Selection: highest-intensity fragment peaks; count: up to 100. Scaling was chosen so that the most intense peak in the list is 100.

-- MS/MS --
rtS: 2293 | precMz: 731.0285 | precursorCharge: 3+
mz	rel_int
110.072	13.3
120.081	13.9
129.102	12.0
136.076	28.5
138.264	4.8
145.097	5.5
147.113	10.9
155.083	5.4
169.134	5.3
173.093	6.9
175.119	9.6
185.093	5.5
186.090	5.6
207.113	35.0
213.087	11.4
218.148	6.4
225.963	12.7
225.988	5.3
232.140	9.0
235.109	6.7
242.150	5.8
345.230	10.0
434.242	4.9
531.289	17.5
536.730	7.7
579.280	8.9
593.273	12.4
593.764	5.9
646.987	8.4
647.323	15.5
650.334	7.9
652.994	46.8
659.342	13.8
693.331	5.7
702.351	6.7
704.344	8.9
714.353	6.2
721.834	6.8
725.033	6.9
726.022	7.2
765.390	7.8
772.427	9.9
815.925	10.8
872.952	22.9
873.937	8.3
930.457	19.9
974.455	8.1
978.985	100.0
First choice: AYPDNTTEREEILQGLEGR (99%)
PTMs: none
Elemental formula: C92H147N27O35
Monoisotopic mass: 2190.0553 Da
Error: +3.8 ppm
Cleavages seen: 10 of 18
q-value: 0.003
Precursor neutral mass: 2190.064 Da
Termini: one end was not made by the enzyme
Order taken from the database: A1-Y2, T7-I12, G15-E17
Matched peaks: 136.076 imm(Y) | 175.119 y(1) | 185.093 PD-CO internal | 207.113 a(2) | 213.087 PD internal | 232.140 y(2) | 235.109 b(2) | 242.150 LQ internal | 531.289 y(5) | 652.994 y(17)^3+ | 659.342 y(6) | 765.390 y(13)^2+ | 772.427 y(7) | 815.925 y(14)^2+ | 872.952 y(15)^2+ | 930.457 y(16)^2+ | 978.985 y(17)^2+

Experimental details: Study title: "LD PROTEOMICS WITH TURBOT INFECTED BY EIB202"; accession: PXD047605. The sample originates from Scophthalmus maximus. Peptides were generated by digestion with trypsin. Measured on Q Exactive HF (HCD).